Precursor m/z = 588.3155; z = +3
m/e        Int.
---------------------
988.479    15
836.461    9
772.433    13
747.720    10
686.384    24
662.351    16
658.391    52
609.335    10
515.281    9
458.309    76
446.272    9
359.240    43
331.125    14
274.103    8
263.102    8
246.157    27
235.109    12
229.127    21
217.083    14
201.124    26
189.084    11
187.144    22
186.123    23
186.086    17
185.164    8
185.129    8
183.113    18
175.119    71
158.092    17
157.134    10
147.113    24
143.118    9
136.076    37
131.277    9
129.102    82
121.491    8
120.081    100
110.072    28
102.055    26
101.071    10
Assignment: GKITDFLSENAEVIAR - 0.99
Formula: C77H127N21O26
Calculated mass: 1761.9261 Da
Error: -0.8 ppm
Intensity explained: 65%
Cleavages seen: 9 of 15
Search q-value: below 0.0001
Neutral mass: 1761.925 Da
Order not shown by the fragments: G1-K2, I3-D5, L7-E9, A11-E12
What each peak is: imm(E) = 102.06 | imm(F) = 120.08 | internal-IA-CO = 157.13 | y1-NH3 = 158.09 | y1 = 175.12 | internal-LS-H2O = 183.11 | internal-IA = 185.13 | internal-NA = 186.09 | b2 = 186.12 | internal-LS = 201.12 | internal-TD = 217.08 | y2-NH3 = 229.13 | internal-DF-CO = 235.11 | y2 = 246.16 | internal-DF = 263.10 | internal-SEN = 331.13 | y3 = 359.24 | y4 = 458.31 | b5 = 515.28 | y6 = 658.39 | b6 = 662.35 | y7 = 772.43

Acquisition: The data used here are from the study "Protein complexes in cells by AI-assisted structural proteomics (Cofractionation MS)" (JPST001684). Sample: Bacillus subtilis subsp. subtilis str. 168. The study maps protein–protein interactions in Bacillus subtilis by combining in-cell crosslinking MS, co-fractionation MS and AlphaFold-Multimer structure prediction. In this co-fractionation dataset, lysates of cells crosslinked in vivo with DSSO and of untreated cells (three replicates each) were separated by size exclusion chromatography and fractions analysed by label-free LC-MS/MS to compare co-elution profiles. Sample conditions: strain: 168. Proteins were subjected to digestion with trypsin. Run on Q Exactive.